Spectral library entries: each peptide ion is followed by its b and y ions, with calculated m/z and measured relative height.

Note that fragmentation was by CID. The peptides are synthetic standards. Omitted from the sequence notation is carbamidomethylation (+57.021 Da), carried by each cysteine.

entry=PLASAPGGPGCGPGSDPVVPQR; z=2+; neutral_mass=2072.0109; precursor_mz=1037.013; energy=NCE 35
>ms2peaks
(303.1775,1) "y2"
(369.2133,1) "b4"
(400.2303,57) "y3"
(440.2504,5) "b5"
(499.2987,9) "y4"
(537.3031,1) "b6"
(554.7909,1) "y11^2"
(594.3246,1) "b7"
(598.3671,1) "y5"
(634.8062,1) "y12^2"
(651.3461,2) "b8"
(695.4199,100) "y6"
(711.8433,2) "y14^2"
(740.3541,3) "y15^2"
(748.3988,1) "b9"
(768.8648,1) "y16^2"
(805.4203,1) "b10"
(810.4468,7) "y7"
(817.3912,79) "y17^2"
(852.9097,12) "y18^2"
(896.4258,6) "y19^2"
(897.4789,3) "y8"
(931.9443,5) "y20^2"
(954.5003,1) "y9"
(965.4509,5) "b11"
(988.4863,1) "y21^2"
(1022.4724,3) "b12"
(1051.5531,9) "y10"
(1108.5746,15) "y11"
(1119.5251,1) "b13"
(1176.5466,2) "b14"
(1263.5786,3) "b15"
(1268.6052,4) "y12"
(1325.6267,2) "y13"
(1378.6056,69) "b16"
(1422.6794,21) "y14"
(1479.7009,10) "y15"
(1536.7224,5) "y16"
(1574.7268,9) "b18"
(1633.7751,63) "y17"
(1673.7952,61) "b19"
(1704.8123,3) "y18"
(1770.8479,1) "b20"
(1791.8442,2) "y19"
(1862.8813,1) "y20"
(1898.9065,2) "b21"
(1975.9655,1) "y21"
$$$$

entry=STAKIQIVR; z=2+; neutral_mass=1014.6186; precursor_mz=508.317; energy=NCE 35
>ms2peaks
(175.1190,23) "y1"
(189.0870,2) "b2"
(251.1552,1) "b5^2"
(258.1686,1) "y4^2"
(260.1241,1) "b3"
(274.1874,6) "y2"
(315.1845,1) "b6^2"
(378.7581,24) "y6^2"
(387.2714,13) "y3"
(388.2191,12) "b4"
(414.2767,52) "y7^2"
(421.2607,4) "b8^2"
(464.8005,18) "y8^2"
(501.3031,20) "b5"
(515.3300,40) "y4"
(628.4141,100) "y5"
(629.3617,27) "b6"
(742.4457,4) "b7"
(756.5090,15) "y6"
(827.5461,12) "y7"
(841.5142,12) "b8"
$$$$

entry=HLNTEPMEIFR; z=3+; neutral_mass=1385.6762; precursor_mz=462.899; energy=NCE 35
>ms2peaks
(175.1190,10) "y1"
(183.1002,2) "b3^2"
(218.1394,2) "y3^2"
(251.1503,2) "b2"
(298.1454,6) "b5^2"
(322.1874,5) "y2"
(346.6718,11) "b6^2"
(365.1932,3) "b3"
(396.7073,52) "y6^2"
(412.1920,6) "b7^2"
(435.2714,30) "y3"
(466.2408,1) "b4"
(476.7133,8) "b8^2"
(511.7524,100) "y8^2"
(533.2553,2) "b9^2"
(564.3140,12) "y4"
(595.2834,27) "b5"
(606.7896,8) "b10^2"
(625.3159,3) "y10^2"
(692.3362,53) "b6"
(695.3545,5) "y5"
(792.4073,6) "y6"
(823.3767,2) "b7"
(952.4193,1) "b8"
(1022.4976,3) "y8"
(1065.5034,1) "b9"
$$$$